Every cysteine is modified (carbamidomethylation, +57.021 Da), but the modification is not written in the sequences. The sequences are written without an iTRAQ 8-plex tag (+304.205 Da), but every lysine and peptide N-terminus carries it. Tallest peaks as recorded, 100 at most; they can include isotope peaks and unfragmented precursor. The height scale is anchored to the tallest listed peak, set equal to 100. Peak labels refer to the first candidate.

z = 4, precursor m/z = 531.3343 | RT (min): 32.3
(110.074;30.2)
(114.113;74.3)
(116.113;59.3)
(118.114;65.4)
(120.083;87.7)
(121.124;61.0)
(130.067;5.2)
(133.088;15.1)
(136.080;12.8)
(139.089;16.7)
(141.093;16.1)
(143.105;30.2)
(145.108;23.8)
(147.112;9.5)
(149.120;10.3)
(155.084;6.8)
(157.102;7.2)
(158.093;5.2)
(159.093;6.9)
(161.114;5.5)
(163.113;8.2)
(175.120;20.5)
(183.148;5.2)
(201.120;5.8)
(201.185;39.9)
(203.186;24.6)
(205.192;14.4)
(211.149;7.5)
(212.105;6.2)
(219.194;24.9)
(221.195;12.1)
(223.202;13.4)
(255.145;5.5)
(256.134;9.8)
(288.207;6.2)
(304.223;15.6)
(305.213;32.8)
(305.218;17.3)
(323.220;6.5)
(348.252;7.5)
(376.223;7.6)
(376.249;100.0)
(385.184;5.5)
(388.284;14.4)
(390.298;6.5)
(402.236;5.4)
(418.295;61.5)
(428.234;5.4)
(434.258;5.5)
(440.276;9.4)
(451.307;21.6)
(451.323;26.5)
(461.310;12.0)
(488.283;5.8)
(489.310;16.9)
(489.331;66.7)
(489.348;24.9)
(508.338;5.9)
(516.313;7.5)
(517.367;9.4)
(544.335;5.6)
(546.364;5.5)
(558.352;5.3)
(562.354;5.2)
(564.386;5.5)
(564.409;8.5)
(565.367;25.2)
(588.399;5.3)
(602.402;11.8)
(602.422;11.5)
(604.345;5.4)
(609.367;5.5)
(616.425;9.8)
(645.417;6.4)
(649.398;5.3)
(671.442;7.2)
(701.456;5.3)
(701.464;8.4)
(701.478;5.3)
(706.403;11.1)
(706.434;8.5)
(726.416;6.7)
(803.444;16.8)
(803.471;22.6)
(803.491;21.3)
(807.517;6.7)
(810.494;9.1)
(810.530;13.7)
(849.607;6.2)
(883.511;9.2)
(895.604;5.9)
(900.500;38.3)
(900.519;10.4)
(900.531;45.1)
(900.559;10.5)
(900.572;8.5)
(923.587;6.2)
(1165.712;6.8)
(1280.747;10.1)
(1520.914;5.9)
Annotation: y1 +R 175.120, y2 +L 288.207, y5 +TFL 649.398, y6 +G 706.434, y7 +P 803.471, y7²⁺ 402.236, y8 +P 900.531, y11 +STK 1520.914, b1 +A 376.249, b2 +I 489.331, b3 +L 602.422, y1-NH3 158.093, y8-NH3 883.511, b4-H2O 671.442, a1 348.252, whole tag 305.213, tag reporter 114.113, tag reporter 116.113, tag reporter 118.114
Sequence: AILSTKPPGTFLLR
Est. probability: 99%
Also possible: none close
Mass error: -2.6 ppm | Share of listed intensity explained: 33% | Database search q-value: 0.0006 | Protein: Signal transducer and activator of transcription (STAT3, A0ABI7ZCK2) | Observed mass: 2121.308 Da | Stretches of unproven order: S4-K6, T10-L12

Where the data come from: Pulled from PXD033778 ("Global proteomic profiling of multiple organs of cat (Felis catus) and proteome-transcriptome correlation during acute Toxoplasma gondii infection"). Sample source (organism): Felis catus. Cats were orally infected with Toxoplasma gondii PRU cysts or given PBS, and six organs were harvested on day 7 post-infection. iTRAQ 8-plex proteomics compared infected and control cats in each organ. Conditions of this sample: time: 7 days post-infection. Cleaved with trypsin. The mass spectrometer used for acquisition was TripleTOF 5600.